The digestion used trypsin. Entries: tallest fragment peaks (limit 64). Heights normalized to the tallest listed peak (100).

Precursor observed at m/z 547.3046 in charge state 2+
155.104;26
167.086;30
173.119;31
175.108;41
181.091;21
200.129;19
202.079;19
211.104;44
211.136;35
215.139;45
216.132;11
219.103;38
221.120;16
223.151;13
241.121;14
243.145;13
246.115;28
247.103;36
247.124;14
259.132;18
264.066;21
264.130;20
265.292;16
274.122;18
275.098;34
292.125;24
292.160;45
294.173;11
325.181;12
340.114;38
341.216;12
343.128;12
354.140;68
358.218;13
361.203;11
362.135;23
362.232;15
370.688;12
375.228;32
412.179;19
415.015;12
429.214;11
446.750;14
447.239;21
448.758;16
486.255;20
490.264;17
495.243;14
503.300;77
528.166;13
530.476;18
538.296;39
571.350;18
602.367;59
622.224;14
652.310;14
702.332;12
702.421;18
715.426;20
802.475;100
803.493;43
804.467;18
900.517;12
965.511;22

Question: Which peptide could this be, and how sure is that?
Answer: QYSLVQVTR - 0.90

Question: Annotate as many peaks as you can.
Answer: y3 375.23, y4 503.30, y5 602.37, y7 802.48, b2 292.13, y4-H2O++ 243.15, b2-H2O 274.12, b2-NH3 275.10, b3-NH3 362.14, b6-NH3 702.33, a2 264.13, precursor-H2O++ 538.30, LVQ internal 341.22

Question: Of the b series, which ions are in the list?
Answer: b2.

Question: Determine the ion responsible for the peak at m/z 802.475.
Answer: m/z 802.475 is labelled y7, which refers to the last 7 residues (SLVQVTR), charge 1+.

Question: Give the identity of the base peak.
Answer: m/z 802.475, ion y7, the last 7 residues (SLVQVTR), charge 1+.

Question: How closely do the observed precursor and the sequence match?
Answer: The expected m/z is 547.3037, making the error +1.7 ppm.